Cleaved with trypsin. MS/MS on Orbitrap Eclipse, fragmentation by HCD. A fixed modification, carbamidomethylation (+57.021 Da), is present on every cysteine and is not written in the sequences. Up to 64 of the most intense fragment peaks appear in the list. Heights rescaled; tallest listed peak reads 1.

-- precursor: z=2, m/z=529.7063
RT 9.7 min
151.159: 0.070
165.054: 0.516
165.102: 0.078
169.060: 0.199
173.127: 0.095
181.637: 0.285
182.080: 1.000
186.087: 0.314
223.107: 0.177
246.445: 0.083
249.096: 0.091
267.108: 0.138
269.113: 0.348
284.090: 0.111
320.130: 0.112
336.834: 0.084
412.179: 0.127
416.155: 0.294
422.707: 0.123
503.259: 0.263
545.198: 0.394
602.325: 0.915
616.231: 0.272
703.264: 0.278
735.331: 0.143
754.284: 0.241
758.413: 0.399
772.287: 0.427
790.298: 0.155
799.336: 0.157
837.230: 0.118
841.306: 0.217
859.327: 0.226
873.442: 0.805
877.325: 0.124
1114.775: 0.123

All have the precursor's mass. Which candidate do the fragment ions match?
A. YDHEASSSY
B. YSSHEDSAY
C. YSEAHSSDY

Which one? A, YDHEASSSY.

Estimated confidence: almost certain
Peak identities:
  182.080 y1
  269.113 y2
  416.155 b3
  545.198 b4
  616.231 b5
  703.264 b6
  772.287 b7-H2O
  790.298 b7
  859.327 b8-H2O
  877.325 b8